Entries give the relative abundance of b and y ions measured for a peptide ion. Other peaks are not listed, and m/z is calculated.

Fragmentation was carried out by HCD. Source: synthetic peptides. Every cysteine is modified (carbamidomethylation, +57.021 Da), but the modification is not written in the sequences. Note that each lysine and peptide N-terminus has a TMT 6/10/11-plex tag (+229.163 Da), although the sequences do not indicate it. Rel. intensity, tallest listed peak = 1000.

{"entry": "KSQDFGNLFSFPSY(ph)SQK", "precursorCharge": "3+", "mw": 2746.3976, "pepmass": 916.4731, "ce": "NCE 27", "peaks": [[294.2177, 20, "b1 2+"], [376.2757, 90, "y1"], [401.7630, 20, "b3 2+"], [459.2765, 320, "b4 2+"], [504.3343, 30, "y2"], [509.7440, 1000, "y6 2+"], [532.8107, 40, "b5 2+"], [561.3214, 30, "b6 2+"], [583.2783, 280, "y7 2+"], [587.4281, 20, "b1"], [591.3663, 80, "y3"], [618.3429, 240, "b7 2+"], [626.7943, 50, "y8 2+"], [674.8849, 540, "b8 2+"], [700.3285, 50, "y9 2+"], [748.4191, 610, "b9 2+"], [756.8705, 30, "y10 2+"], [791.9351, 620, "b10 2+"], [834.3960, 50, "y4"], [865.4693, 740, "b11 2+"], [913.9957, 20, "b12 2+"], [921.4280, 80, "y5"], [957.5117, 30, "b13 2+"], [1018.4808, 830, "y6"], [1064.6140, 20, "b5"], [1079.0266, 20, "b14 2+"], [1165.5492, 130, "y7"], [1186.5719, 10, "b16 2+"], [1235.6785, 30, "b7"], [1252.5812, 170, "y8"], [1348.7626, 30, "b8"], [1399.6497, 70, "y9"], [1495.8309, 30, "b9"], [1582.8629, 50, "b10"], [1729.9314, 70, "b11"], [1830.8666, 10, "y13"]]}

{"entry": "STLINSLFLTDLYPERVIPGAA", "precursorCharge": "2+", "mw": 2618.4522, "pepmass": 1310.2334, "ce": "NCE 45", "peaks": [[218.1135, 20, "y3"], [315.1663, 320, "y4"], [317.2022, 530, "b1"], [418.2499, 1000, "b2"], [428.2504, 30, "y5"], [531.3340, 800, "b3"], [644.4180, 350, "b4"], [683.4199, 140, "y7"], [758.4610, 390, "b5"], [845.4930, 270, "b6"], [909.5153, 120, "y9"], [958.5771, 140, "b7"], [1072.5786, 70, "y10"], [1105.6455, 70, "b8"], [1185.6626, 370, "y11"], [1300.6896, 30, "y12"], [1401.7373, 20, "y13"], [1434.8042, 30, "b11"], [1514.8213, 20, "y14"]]}

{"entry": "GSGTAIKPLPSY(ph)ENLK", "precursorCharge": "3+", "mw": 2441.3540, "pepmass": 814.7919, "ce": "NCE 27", "peaks": [[287.1917, 20, "b1"], [374.2237, 20, "b2"], [376.2757, 140, "y1"], [431.2452, 10, "b3"], [489.3598, 40, "y2"], [532.2928, 20, "b4"], [537.3396, 910, "b7 2+"], [580.2835, 160, "y7 2+"], [585.8660, 30, "b8 2+"], [603.3300, 30, "b5"], [603.4027, 30, "y3"], [642.4080, 1000, "b9 2+"], [685.3519, 70, "y9 2+"], [690.9344, 10, "b10 2+"], [716.4140, 80, "b6"], [732.4453, 20, "y4"], [734.4504, 40, "b11 2+"], [855.9652, 20, "b12 2+"], [863.9809, 140, "y10 2+"], [920.5229, 70, "y11 2+"], [956.0415, 20, "y12 2+"], [975.4750, 10, "y5"], [977.5080, 30, "b14 2+"], [1034.0500, 50, "b15 2+"], [1035.0760, 30, "y14 2+"], [1073.6719, 30, "b7"], [1078.5920, 10, "y15 2+"], [1159.5598, 210, "y7"], [1283.8087, 20, "b9"], [1369.6967, 120, "y9"]]}

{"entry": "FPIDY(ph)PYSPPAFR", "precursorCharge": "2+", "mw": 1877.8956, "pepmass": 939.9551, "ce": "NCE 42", "peaks": [[175.1190, 420, "y1"], [322.1874, 120, "y2"], [377.2386, 1000, "b1"], [393.2245, 30, "y3"], [474.2914, 110, "b2"], [490.2773, 160, "y4"], [587.3300, 900, "y5"], [674.3621, 180, "y6"], [702.4024, 530, "b4"], [837.4254, 40, "y7"], [934.4781, 270, "y8"], [945.4321, 130, "b5"], [1177.5078, 190, "y9"], [1292.5348, 50, "y10"], [1405.6188, 40, "y11"], [1502.6715, 80, "y12"]]}